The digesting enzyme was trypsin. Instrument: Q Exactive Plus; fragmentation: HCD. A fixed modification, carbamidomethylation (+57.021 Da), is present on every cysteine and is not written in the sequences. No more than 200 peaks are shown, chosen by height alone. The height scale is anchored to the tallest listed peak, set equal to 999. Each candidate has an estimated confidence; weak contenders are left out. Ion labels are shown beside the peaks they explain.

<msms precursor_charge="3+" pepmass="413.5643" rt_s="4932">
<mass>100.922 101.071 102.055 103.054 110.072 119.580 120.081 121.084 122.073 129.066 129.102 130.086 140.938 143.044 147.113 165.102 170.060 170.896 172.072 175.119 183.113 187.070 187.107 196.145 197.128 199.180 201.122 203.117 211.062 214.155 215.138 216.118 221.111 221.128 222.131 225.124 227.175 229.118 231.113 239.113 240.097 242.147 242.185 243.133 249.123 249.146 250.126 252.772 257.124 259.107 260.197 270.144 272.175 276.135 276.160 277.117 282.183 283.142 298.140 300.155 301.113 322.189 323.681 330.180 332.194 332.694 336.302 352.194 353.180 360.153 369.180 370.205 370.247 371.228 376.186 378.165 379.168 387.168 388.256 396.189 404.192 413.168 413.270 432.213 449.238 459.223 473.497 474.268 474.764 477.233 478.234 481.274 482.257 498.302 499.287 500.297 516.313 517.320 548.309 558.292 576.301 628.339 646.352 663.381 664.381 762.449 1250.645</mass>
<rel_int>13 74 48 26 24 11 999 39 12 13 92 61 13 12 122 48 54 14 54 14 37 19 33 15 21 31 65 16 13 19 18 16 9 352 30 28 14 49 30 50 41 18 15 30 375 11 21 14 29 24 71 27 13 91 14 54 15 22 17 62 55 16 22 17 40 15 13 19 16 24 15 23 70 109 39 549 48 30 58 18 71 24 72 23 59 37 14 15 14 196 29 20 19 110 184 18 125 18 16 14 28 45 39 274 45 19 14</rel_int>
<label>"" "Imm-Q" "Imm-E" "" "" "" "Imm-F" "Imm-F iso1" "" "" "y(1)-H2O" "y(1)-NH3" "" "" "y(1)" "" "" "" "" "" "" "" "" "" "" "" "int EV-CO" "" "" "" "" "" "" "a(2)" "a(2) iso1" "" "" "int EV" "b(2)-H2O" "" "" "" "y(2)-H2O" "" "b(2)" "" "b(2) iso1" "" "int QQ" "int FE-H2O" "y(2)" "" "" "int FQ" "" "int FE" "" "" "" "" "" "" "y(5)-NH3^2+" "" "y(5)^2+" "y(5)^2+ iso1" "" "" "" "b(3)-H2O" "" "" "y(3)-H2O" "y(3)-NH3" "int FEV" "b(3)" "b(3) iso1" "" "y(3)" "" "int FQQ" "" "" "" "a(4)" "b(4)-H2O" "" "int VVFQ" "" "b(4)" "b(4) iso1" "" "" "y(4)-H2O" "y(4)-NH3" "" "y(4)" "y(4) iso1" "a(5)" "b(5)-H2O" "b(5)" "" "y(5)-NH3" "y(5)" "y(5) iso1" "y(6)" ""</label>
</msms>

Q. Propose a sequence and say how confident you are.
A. {"TFEVVFQQLK": "99%"}

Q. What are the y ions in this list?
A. y1, y2, y3, y4, y5 and y6.

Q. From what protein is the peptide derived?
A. Triosephosphate isomerase (AXG93_1154s1870, A0A176WT02), residues 228 to 237.

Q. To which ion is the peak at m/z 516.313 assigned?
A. At m/z 516.313: y(4), corresponding to the last 4 residues (QQLK), charge 1+.